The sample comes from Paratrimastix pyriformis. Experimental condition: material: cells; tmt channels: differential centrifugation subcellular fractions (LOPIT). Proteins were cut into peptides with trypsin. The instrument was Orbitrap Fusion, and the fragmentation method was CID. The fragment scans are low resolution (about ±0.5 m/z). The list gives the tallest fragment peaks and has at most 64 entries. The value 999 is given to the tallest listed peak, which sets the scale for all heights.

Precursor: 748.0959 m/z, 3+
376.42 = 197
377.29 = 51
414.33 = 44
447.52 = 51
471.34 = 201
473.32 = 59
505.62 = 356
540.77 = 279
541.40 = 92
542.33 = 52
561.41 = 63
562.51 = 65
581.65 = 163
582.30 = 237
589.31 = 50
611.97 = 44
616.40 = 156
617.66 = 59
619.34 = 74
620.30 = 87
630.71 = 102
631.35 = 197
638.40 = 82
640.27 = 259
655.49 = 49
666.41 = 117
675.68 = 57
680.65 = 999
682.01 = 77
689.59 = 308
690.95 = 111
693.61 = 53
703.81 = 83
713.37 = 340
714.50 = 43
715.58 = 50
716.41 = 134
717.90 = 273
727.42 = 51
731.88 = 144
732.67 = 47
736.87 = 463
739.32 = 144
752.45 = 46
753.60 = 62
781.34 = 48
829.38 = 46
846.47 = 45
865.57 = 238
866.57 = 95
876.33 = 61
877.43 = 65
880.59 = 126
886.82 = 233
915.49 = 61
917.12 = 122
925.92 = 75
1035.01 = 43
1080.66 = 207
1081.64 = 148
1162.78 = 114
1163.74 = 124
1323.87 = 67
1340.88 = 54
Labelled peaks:
- y4, 414.33
- y5, 471.34
- y7, 655.49
- y8, 752.45
- y9, 865.57
- y12, 1162.78
- y12^2, 582.30
- y13^2, 617.66
- y15^2, 731.88
- b7^2, 505.62
- b8, 1080.66
- b8^2, 540.77
- b10^2, 640.27
- b11^2, 689.59
- b15^2, 886.82
- b11-H2O^2, 680.65
- b12-H2O^2, 736.87
- y7-NH3 or y19^3, 638.40
- y9+i, 866.57
- b8+i, 1081.64
Peptide: [TMT6plex]-THDVVLDAPTVLPLAGPAAR
Conf.: 0.99
Also possible: none
Calculated monoisotopic mass: 2241.2684 Da | Explained intensity: 53% | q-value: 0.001 | From protein: Coenzyme A disulfide reductase (PAPYR_10563, A0ABQ8U5N0) | Organism: Paratrimastix pyriformis | Observed mass: 2241.266 Da | Order not fixed by the main ion series: T1-V5, L6-D7, P9-T10, L14-A15, P17-R20